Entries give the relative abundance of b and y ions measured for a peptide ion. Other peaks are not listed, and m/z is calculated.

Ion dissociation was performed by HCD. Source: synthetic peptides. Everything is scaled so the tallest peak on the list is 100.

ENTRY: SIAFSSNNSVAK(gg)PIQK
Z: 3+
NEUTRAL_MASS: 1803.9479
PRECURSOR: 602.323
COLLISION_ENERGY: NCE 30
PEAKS
147.113=9 (y1)
201.123=61 (b2)
272.160=22 (b3)
275.171=12 (y2)
388.255=3 (y3)
399.745=3 (y6^2+)
419.229=1 (b4)
449.279=1 (y7^2+)
485.308=100 (y4)
506.261=1 (b5)
549.817=2 (y9^2+)
606.838=3 (y10^2+)
650.354=6 (y11^2+)
693.870=18 (y12^2+)
707.336=1 (b7)
727.446=23 (y5)
767.405=14 (y13^2+)
798.483=60 (y6)
802.923=24 (y14^2+)
897.552=23 (y7)
908.411=1 (b9)
984.584=18 (y8)
1098.627=8 (y9)
1212.670=4 (y10)
1299.702=3 (y11)
1386.734=2 (y12)

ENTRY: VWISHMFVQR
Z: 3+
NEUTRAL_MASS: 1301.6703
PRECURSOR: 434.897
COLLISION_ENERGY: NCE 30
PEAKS
175.119=35 (y1)
286.155=25 (b2)
303.178=8 (y2)
402.246=19 (y3)
409.211=81 (y6^2+)
452.727=84 (y7^2+)
500.757=3 (b8^2+)
509.269=49 (y8^2+)
549.314=74 (y4)
602.308=35 (y9^2+)
680.355=100 (y5)
817.414=29 (y6)
904.446=72 (y7)
1017.530=3 (y8)

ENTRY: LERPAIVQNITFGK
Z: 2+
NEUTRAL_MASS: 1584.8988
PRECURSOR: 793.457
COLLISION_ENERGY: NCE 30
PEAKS
147.113=38 (y1)
204.134=100 (y2)
243.134=10 (b2)
351.203=100 (y3)
399.235=48 (b3)
452.250=86 (y4)
454.272=19 (b8^2+)
511.293=38 (b9^2+)
565.334=10 (y5)
567.325=5 (b5)
567.835=19 (b10^2+)
618.359=29 (b11^2+)
672.393=24 (y12^2+)
679.377=14 (y6)
680.409=43 (b6)
720.404=10 (b13^2+)
779.477=38 (b7)
807.436=10 (y7)
906.504=14 (y8)
907.536=38 (b8)
1021.579=48 (b9)
1134.663=48 (b10)
1187.678=29 (y11)
1235.711=48 (b11)
1382.779=29 (b12)
1439.801=14 (b13)

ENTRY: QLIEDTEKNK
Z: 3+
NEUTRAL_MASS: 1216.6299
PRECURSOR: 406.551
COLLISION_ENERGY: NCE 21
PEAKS
147.113=2 (y1)
242.150=3 (b2)
261.156=2 (y2)
310.174=17 (y5^2+)
367.688=23 (y6^2+)
389.251=4 (y3)
432.209=80 (y7^2+)
488.751=100 (y8^2+)
518.293=4 (y4)
536.269=7 (b9^2+)
545.293=9 (y9^2+)
619.341=4 (y5)
734.368=7 (y6)
863.411=4 (y7)

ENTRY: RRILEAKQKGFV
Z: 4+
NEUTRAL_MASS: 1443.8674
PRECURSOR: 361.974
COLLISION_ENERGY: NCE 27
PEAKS
118.086=40 (y1)
157.108=4 (b2^2+)
265.155=5 (y2)
270.192=6 (b4^2+)
332.542=5 (b8^3+)
334.714=76 (b5^2+)
370.232=25 (b6^2+)
375.240=28 (b9^3+)
389.235=8 (y7^2+)
394.247=36 (b10^3+)
434.280=100 (b7^2+)
443.270=80 (b11^3+)
450.271=9 (y4)
498.309=12 (b8^2+)
562.357=26 (b9^2+)
578.330=7 (y5)
590.867=12 (b10^2+)
668.420=3 (b5)

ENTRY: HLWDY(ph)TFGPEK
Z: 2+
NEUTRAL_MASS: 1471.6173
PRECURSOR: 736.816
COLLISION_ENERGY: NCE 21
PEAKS
147.113=5 (y1)
251.150=86 (b2)
373.208=3 (y3)
430.230=4 (y4)
437.230=13 (b3)
552.257=16 (b4)
668.286=14 (y10^2+)
921.375=15 (y7)
1036.402=12 (y8)
1043.402=4 (b7)
1100.424=4 (b8)
1222.482=100 (y9)
1326.519=11 (b10)
1335.566=8 (y10)

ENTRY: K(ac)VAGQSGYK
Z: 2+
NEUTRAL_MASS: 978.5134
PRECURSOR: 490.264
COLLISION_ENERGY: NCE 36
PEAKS
147.113=21 (y1)
270.181=19 (b2)
310.176=16 (y2)
341.218=7 (b3)
367.198=22 (y3)
454.230=28 (y4)
582.288=2 (y5)
639.310=26 (y6)
710.347=100 (y7)
809.415=20 (y8)

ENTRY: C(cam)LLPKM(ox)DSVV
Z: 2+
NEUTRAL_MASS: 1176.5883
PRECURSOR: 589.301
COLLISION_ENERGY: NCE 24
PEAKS
118.086=15 (y1)
217.155=14 (y2)
274.122=83 (b2)
387.206=79 (b3)
396.202=2 (y7^2+)
437.712=3 (b7^2+)
452.744=6 (y8^2+)
481.228=43 (b8^2+)
484.259=1 (b4)
530.762=37 (b9^2+)
694.344=2 (y6)
759.389=5 (b6)
791.397=100 (y7)
874.416=6 (b7)
904.481=44 (y8)
961.448=38 (b8)
1017.565=2 (y9)
1060.517=27 (b9)

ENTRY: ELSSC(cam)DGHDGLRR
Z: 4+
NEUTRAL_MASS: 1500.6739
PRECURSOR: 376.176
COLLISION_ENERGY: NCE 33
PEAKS
175.119=43 (y1)
251.166=41 (y4^2+)
270.816=8 (y7^3+)
308.680=15 (y5^2+)
362.502=12 (y9^3+)
377.209=11 (y6^2+)
391.512=3 (y10^3+)
405.720=100 (y7^2+)
463.234=64 (y8^2+)
501.326=20 (y4)
543.249=54 (y9^2+)
586.765=20 (y10^2+)
616.353=6 (y5)
630.281=5 (y11^2+)

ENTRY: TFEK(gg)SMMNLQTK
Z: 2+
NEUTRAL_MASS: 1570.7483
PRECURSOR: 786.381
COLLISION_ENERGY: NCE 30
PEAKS
147.113=9 (y1)
248.160=28 (y2)
249.123=31 (b2)
376.219=17 (y3)
378.166=11 (b3)
489.303=14 (y4)
597.802=18 (y9^2+)
603.346=22 (y5)
620.304=12 (b4)
662.323=17 (y10^2+)
707.336=7 (b5)
734.387=27 (y6)
735.858=10 (y11^2+)
838.376=3 (b6)
865.427=34 (y7)
952.459=100 (y8)
969.417=5 (b7)
1083.460=2 (b8)
1194.597=29 (y9)
1196.544=4 (b9)
1323.640=20 (y10)
1324.602=9 (b10)